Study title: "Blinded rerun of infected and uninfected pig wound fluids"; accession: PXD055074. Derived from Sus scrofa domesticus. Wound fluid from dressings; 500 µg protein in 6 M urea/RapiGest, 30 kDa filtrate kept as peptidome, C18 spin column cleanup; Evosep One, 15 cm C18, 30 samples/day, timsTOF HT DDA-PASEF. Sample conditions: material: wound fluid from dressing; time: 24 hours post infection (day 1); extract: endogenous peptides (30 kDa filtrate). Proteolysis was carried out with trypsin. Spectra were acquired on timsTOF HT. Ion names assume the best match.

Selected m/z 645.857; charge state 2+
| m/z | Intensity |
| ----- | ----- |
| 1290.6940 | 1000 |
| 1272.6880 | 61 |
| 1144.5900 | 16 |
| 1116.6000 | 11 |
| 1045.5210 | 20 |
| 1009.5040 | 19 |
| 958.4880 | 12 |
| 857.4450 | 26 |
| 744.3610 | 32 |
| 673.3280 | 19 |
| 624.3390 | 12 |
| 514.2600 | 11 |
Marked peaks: 673.3280 [b6+]; 744.3610 [b7+]; 857.4450 [b8+]; 958.4880 [b9+]; 1045.5210 [b10+]; 1144.5900 [b11+]; 514.2600 [b10-H2O++]; 1116.6000 [a11+]; 1290.6940 [precursor+]
Suggested sequence: TRTAQDALTSVK
Confidence: probable, 90%
Modifications: none; Monoisotopic mass: 1289.6939 Da; Backbone bonds with an ion: 6 of 11; Cleavage: one end was not made by the enzyme; Order not shown by the fragments: T1-D6